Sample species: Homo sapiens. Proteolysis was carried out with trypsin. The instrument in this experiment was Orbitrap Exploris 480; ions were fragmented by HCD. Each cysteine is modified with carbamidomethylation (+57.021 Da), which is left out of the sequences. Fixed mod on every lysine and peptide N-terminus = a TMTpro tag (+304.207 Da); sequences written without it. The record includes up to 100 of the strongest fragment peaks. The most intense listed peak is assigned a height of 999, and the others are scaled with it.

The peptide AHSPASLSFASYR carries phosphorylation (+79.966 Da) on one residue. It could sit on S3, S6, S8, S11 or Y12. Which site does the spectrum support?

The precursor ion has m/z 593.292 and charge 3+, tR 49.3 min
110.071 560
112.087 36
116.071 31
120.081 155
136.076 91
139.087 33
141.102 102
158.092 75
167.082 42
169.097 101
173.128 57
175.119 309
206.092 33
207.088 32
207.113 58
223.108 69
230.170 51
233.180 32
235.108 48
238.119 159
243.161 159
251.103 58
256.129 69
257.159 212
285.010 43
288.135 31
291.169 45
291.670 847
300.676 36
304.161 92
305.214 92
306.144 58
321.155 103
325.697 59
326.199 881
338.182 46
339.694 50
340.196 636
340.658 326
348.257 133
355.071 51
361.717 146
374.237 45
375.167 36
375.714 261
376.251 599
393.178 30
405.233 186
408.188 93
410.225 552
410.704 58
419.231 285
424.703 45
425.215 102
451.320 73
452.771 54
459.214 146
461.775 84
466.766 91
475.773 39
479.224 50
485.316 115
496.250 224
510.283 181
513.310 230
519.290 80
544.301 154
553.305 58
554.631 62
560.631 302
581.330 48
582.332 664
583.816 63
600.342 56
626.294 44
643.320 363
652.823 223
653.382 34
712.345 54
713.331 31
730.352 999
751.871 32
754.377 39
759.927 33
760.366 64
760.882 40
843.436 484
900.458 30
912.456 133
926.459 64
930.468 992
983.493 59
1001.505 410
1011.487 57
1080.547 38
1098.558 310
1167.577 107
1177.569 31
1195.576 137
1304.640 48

There is a fit between b3++ at 340.658, y8+ at 930.468 and y9+ at 1001.505 and S3, and none between b3++ at 340.658, y8+ at 930.468 and y9+ at 1001.505 and S6. S3 fits y6+ at 730.352, y7+ at 843.436 and y8+ at 930.468; the alternative, S8, fails to. The assignment to S3 agrees with y6+ at 730.352, y7+ at 843.436 and y8+ at 930.468, while the assignment to S11 does not. Modified at S3: AHS(+79.97)PASLSFASYR.

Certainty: 0.99
Identified fragments: imm. H 110.071, imm. R-NH3 112.087, imm. F 120.081, imm. Y 136.076, internal PA-CO 141.102, y1-NH3+ 158.092, internal PA 169.097, y1+ 175.119, internal SF-CO 207.113, internal SY-CO 223.108, internal SF 235.108, internal PAS-H2O 238.119, internal SY 251.103, internal PAS 256.129, b2++ 257.159, internal SFA-H2O 288.135, b3-H3PO4++ 291.670, tag ion 305.214, internal SFA 306.144, y2-NH3+ 321.155, y2+ 338.182, b4-H3PO4++ 340.196, b3++ 340.658, a1+ 348.257, b5-H3PO4++ 375.714, b1+ 376.251, internal SFAS 393.178, y3-NH3+ 408.188, b6-H3PO4++ 419.231, b5++ 424.703, y3+ 425.215, b6-H2O++ 459.214, b7-H3PO4++ 475.773, y4-NH3+ 479.224, a2+ 485.316, y4+ 496.250, b2+ 513.310, b8-H3PO4++ 519.290, precursor-H3PO4+++ 560.631, b3-H3PO4+ 582.332, y5-NH3+ 626.294, y5+ 643.320, y12-H3PO4++ 652.823, y6-H2O+ 712.345, y6-NH3+ 713.331, y6+ 730.352, y7+ 843.436, y8-H2O+ 912.456, y8+ 930.468, y9-H2O+ 983.493, y9+ 1001.505, y10-H2O+ 1080.547, y10+ 1098.558, y11-H3PO4+ 1167.577, y12-H3PO4+ 1304.640